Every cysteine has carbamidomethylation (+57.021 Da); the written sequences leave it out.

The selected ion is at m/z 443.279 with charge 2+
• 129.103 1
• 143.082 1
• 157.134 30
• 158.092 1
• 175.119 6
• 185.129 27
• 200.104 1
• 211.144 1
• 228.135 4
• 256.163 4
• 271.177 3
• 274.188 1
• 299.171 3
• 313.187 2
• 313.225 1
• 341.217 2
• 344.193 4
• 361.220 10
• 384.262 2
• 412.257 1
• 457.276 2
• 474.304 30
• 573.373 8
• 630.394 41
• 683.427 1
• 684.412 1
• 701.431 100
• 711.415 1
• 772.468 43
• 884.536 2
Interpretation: LAAGVISVR (prob. 0.99)
Mods: none
Chemical formula: C39H72N12O11
Calculated monoisotopic mass: 884.5444 Da
Matched intensity: 97%
Cleavages seen: 8 of 8
Protein match: histidine--tRNA ligase (LOC113508450, A0A7E5X2A1)
Protein positions: 488-496
Organism: Trichoplusia ni
Measured neutral mass: 884.543 Da
Ion assignments: y7 = 701.431; y8 = 772.468; y6 = 630.394; y4 = 474.304; a2 = 157.134; b2 = 185.129; y3 = 361.220; y5 = 573.373; y1 = 175.119; b3 = 256.163; internal AGV = 228.135; y3-NH3 = 344.193; internal AAGV = 299.171; b4 = 313.187; y4-NH3 = 457.276; a5 = 384.262; internal AGVI = 341.217; y2 = 274.188; internal AAG = 200.104; y7-NH3 = 684.412; y7-H2O = 683.427; internal AA = 143.082; b5 = 412.257; y1-NH3 = 158.092

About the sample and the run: Organisms in this study: Spodoptera frugiperda and Trichoplusia ni. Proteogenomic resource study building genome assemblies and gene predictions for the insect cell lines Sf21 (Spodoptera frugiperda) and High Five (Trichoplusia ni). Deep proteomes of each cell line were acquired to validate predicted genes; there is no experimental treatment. Conditions of this sample: strain: High Five; material: cells; extract: tryptic peptides, high pH reversed-phase prefractionated; method: MaxQuant Andromeda peak list, HCD FTMS. Digestion enzyme: trypsin. Processing: isotope clusters collapsed and converted to charge 1; other peaks left as measured.